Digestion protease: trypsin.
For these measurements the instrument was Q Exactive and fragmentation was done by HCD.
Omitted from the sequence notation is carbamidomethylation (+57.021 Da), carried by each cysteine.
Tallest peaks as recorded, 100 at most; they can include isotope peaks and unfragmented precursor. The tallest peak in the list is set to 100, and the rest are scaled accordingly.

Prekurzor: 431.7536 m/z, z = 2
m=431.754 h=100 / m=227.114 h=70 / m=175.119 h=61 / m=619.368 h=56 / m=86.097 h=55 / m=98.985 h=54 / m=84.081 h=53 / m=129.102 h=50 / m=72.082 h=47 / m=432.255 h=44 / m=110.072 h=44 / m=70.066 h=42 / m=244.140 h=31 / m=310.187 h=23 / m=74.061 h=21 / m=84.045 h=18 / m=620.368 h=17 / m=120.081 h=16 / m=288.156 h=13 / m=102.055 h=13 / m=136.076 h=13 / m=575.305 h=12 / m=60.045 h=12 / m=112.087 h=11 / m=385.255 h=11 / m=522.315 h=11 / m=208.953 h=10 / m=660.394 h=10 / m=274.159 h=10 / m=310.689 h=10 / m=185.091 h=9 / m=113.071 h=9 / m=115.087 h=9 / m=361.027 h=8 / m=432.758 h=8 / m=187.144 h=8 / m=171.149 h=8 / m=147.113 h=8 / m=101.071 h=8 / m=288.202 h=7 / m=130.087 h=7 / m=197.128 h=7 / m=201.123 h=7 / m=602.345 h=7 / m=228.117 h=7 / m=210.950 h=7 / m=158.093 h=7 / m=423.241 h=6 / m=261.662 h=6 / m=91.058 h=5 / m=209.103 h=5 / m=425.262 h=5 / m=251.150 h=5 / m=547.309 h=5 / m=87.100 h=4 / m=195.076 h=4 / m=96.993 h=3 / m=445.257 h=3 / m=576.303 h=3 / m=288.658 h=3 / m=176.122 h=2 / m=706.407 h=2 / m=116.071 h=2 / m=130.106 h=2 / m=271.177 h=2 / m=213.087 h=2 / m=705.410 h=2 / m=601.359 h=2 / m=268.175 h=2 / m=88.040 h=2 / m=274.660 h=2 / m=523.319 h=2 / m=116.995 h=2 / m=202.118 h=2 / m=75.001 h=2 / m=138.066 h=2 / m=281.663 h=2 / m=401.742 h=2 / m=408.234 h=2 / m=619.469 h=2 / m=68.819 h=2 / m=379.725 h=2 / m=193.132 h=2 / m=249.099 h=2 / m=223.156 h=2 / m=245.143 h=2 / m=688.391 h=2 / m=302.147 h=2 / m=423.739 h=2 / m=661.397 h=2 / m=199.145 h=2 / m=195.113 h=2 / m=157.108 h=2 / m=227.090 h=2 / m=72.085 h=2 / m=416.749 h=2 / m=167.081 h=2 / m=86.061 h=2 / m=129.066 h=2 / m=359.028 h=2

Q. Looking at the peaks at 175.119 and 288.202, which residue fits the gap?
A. A difference of 113.083 is observed; it matches leucine or isoleucine (L/I), residue mass 113.084.

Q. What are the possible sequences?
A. SRPPHLR
ID confidence: 0.99
Not ruled out: none found

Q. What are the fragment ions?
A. precursor(2+) (431.754) | b2-NH3 (227.114) | y1 (175.119) | y5 (619.368) | immonium L/I (86.097) | precursor(2+) isotope (432.255) | immonium H (110.072) | immonium P (70.066) | b2 (244.140) | y5(2+) (310.187) | y5 isotope (620.368) | b5(2+) (288.156) | b5 (575.305) | a1 (60.045) | immonium R-NH3 (112.087) | y4 (522.315) | a6 (660.394) | y5(2+) isotope (310.689) | precursor(2+) 2nd isotope (432.758) | y2 (288.202) | y5-NH3 (602.345) | b2-NH3 isotope (228.117) | y1-NH3 (158.093) | precursor-NH3(2+) (423.241) | y4(2+) (261.662) | y3 (425.262) | int. HL (251.150) | a5 (547.309) | immonium L/I isotope (87.100) | int. PPHL (445.257) | b5 isotope (576.303) | b5(2+) isotope (288.658) | y1 isotope (176.122) | y2-NH3 (271.177) | y4 isotope (523.319) | y3-NH3 (408.234) | y6-NH3(2+) (379.725) | int. HL-CO (223.156) | b2 isotope (245.143) | b6 (688.391) | precursor-NH3(2+) isotope (423.739) | a6 isotope (661.397) | int. PP (195.113) | y1-H2O (157.108)